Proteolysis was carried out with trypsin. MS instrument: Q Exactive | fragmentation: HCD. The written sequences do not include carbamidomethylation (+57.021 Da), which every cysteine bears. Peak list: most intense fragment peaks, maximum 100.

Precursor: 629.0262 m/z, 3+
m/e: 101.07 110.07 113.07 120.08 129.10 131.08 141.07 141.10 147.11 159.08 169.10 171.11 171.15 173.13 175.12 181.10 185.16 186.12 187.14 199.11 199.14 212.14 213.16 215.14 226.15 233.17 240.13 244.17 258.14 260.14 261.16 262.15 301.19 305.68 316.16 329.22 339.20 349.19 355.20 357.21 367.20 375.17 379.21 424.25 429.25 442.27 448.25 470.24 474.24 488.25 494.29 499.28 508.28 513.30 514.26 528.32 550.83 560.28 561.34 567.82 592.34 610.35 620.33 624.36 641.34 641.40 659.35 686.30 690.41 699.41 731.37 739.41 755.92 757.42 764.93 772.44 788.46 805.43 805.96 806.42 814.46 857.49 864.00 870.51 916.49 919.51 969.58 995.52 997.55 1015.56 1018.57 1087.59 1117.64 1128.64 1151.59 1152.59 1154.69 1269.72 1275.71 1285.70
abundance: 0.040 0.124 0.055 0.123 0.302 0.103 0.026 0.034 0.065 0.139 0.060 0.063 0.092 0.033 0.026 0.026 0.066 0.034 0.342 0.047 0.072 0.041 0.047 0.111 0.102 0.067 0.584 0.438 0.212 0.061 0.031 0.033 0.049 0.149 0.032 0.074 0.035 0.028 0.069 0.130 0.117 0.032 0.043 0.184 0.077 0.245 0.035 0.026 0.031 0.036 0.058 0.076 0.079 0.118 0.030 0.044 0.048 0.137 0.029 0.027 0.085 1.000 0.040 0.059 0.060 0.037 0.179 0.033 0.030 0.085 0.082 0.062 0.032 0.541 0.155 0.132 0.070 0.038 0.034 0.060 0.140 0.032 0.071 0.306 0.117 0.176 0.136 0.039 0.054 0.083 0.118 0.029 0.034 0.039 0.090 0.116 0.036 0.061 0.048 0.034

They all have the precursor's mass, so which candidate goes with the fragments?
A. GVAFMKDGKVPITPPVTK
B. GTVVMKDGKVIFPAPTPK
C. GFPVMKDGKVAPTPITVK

B: GTVVMKDGKVIFPAPTPK. b and y ions with a match: 3 for A, 26 for B and 1 for C.

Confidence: very high
Peak annotations: [(120.08, "imm. F"), (129.10, "y1-H2O"), (131.08, "a2"), (141.07, "b2-H2O"), (141.10, "int. PA-CO"), (147.11, "y1"), (159.08, "b2"), (169.10, "int. PA"), (171.11, "int. PT-CO"), (171.15, "int. VV-CO"), (181.10, "int. PT-H2O"), (185.16, "int. VI-CO"), (186.12, "int. GK"), (199.11, "int. PT"), (199.14, "int. VV"), (213.16, "int. VI"), (226.15, "y2-H2O"), (233.17, "int. IF-CO"), (240.13, "b3-H2O"), (244.17, "y2"), (258.14, "b3"), (260.14, "int. MK"), (261.16, "int. IF"), (305.68, "y6(2+)"), (316.16, "int. FPA"), (329.22, "a4"), (339.20, "b4-H2O"), (357.21, "b4"), (367.20, "int. PAPT"), (375.17, "int. MKD"), (379.21, "y7(2+)"), (424.25, "y4-H2O"), (429.25, "int. KDGK"), (442.27, "y4"), (470.24, "b5-H2O"), (474.24, "int. VMKD"), (488.25, "b5"), (499.28, "b10-H2O(2+)"), (508.28, "b10(2+)"), (513.30, "y5"), (592.34, "y6-H2O"), (610.35, "y6"), (690.41, "y13-H2O(2+)"), (699.41, "y13(2+)"), (731.37, "b7"), (739.41, "y7-H2O"), (755.92, "y14-H2O(2+)"), (757.42, "y7"), (764.93, "y14(2+)"), (805.96, "y15-NH3(2+)"), (814.46, "y15(2+)"), (864.00, "y16(2+)"), (870.51, "y8"), (916.49, "b9"), (969.58, "y9"), (997.55, "b10-H2O"), (1015.56, "b10"), (1128.64, "b11"), (1154.69, "y11"), (1269.72, "y12"), (1275.71, "b12")]